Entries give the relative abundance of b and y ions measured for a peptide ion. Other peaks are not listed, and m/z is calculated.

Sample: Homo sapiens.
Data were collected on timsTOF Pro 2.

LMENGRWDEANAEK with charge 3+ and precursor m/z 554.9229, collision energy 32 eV
347.193 26 <y3>, 444.213 33 <b7++>, 461.235 37 <y4>, 532.273 40 <y5>, 588.276 15 <y10++>, 645.297 100 <y11++>,
661.315 27 <y6>, 709.818 82 <y12++>, 775.339 72 <y13++>, 776.342 67 <y7>

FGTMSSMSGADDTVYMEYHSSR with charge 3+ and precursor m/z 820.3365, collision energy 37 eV
243.625 65 <y4++>, 306.145 49 <b3>, 349.183 80 <y3>, 455.198 100 <y7++>, 486.242 99 <y4>, 524.217 61 <b5>,
536.729 100 <y8++>, 611.249 81 <b6>, 649.305 34 <y5>, 742.290 36 <b7>, 778.348 61 <y6>, 787.333 66 <y13++>,
815.844 77 <y14++>, 829.322 56 <b8>, 859.360 88 <y15++>, 909.388 90 <y7>, 924.880 68 <y16++>, 968.396 11 <y17++>,
1072.407 52 <b11>, 1072.452 53 <y8>, 1077.432 100 <y19++>, 1156.467 64 <y21++>, 1171.520 44 <y9>, 1272.568 47 <y10>,
1288.482 11 <b13>, 1387.595 48 <y11>

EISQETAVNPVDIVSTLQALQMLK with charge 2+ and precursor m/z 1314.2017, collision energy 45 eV
519.296 60 <y4>, 587.267 56 <b5>, 632.380 85 <y5>, 688.315 79 <b6>, 703.417 81 <y6>, 759.352 100 <b7>,
831.476 66 <y7>, 858.420 93 <b8>, 944.560 93 <y8>, 972.463 59 <b9>, 1045.607 15 <y9>, 1132.639 40 <y10>,
1396.695 37 <b13>, 1495.764 56 <b14>

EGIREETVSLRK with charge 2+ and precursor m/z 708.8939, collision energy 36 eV
416.298 100 <y3>, 585.299 95 <b5>, 602.398 100 <y5>, 703.446 15 <y6>, 832.489 91 <y7>, 961.531 14 <y8>,
1001.490 86 <b9>

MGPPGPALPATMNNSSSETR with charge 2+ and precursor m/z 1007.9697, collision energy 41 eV
721.370 74 <b8>, 780.348 67 <y7>, 990.508 32 <b11>, 1121.548 100 <b12>, 1126.479 42 <y10>, 1294.569 39 <y12>

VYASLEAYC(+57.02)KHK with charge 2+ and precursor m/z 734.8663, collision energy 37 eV
334.176 69 <b3>, 734.372 46 <b7>, 735.361 69 <y5>, 1206.594 100 <y10>, 1369.657 40 <y11>